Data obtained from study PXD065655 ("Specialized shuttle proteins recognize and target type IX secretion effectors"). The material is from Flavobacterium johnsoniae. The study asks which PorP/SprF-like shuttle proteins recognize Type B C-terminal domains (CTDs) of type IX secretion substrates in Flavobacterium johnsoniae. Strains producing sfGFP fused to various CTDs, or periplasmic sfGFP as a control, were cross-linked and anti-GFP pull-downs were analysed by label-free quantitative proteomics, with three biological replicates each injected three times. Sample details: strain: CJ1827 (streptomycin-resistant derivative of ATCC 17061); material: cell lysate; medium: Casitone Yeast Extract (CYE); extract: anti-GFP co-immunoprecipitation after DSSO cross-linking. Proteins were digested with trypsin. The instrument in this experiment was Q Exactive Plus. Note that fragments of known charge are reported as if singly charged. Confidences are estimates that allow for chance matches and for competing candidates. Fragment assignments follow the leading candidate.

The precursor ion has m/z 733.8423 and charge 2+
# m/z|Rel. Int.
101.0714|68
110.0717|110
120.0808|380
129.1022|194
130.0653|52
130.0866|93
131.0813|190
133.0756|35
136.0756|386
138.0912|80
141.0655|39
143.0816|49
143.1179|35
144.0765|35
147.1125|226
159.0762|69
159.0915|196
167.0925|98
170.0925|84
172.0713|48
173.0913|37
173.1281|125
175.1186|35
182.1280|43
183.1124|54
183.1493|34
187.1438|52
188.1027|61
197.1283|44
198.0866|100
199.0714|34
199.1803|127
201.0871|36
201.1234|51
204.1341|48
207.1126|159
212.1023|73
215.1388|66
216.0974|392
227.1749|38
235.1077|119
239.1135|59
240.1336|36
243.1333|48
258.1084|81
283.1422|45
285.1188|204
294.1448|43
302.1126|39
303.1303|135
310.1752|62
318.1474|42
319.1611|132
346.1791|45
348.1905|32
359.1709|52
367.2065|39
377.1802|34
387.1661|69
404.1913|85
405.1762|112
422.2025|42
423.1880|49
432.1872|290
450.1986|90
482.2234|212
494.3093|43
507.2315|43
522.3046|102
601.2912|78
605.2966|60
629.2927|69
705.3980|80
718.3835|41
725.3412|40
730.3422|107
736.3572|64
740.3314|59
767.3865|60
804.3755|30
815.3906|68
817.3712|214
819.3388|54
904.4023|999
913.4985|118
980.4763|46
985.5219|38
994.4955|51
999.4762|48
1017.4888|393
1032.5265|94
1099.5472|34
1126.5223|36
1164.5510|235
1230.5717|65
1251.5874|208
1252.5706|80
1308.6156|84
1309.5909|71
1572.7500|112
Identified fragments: {"immonium F": 120.08, "y1-H2O": 129.10, "y1-NH3": 130.09, "a1": 131.08, "immonium Y": 136.08, "y1": 147.11, "b1": 159.08, "int IS-CO": 173.13, "int IS-H2O": 183.11, "a2": 188.10, "b2-H2O": 198.09, "int IS": 201.12, "int SF-CO": 207.11, "b2": 216.10, "int SF": 235.11, "b3-H2O": 285.12, "b3": 303.13, "y3": 319.16, "int SFI": 348.19, "a4": 422.20, "int SSTF": 423.19, "b4-H2O": 432.19, "b4": 450.20, "y4": 482.22, "y5": 629.29, "y6": 730.34, "y7": 817.37, "y8": 904.40, "y9-H2O": 999.48, "y9": 1017.49, "y10": 1164.55, "y11": 1251.59, "y12": 1308.62}
Ranked matches:
* (cam)-TGSFISSTFYGDK (80%)
Measured neutral mass: 1465.670 Da